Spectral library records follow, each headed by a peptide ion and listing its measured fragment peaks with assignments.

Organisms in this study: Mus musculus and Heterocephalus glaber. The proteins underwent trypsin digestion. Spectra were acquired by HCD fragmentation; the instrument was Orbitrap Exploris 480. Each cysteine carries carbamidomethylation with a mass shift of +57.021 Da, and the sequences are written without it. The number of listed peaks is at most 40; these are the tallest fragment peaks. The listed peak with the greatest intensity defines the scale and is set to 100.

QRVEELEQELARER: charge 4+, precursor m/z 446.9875
175.119 = 15 = y1
197.128 = 7
215.139 = 8
227.923 = 12
227.954 = 39
240.098 = 10
268.140 = 15 = b2-NH3
285.167 = 7 = b2
322.695 = 18 = y5(2+)
339.215 = 7
367.210 = 15 = b3-NH3
387.215 = 24 = y6(2+)
433.733 = 8
442.240 = 9 = y7-H2O(2+)
442.483 = 8 = prec-H2O(4+)
442.733 = 33 = b7(2+)
451.247 = 84 = y7(2+)
496.252 = 20 = b4-NH3
498.250 = 15 = b8-NH3(2+)
506.762 = 53 = b8(2+)
513.280 = 26 = b4
514.273 = 22 = y4-NH3
515.767 = 100 = y8(2+)
572.308 = 48 = y9(2+)
583.966 = 7
584.302 = 9
589.973 = 29
597.297 = 7
614.333 = 12
624.305 = 11 = b5-H2O
625.294 = 28 = b5-NH3
627.357 = 9 = y5-NH3
627.828 = 10 = b10(2+)
636.830 = 13 = y10(2+)
642.321 = 61 = b5
650.366 = 8
667.423 = 18
701.347 = 8 = y11(2+)
755.410 = 13 = b6
756.403 = 11 = y6-NH3
Estimated probability: 99%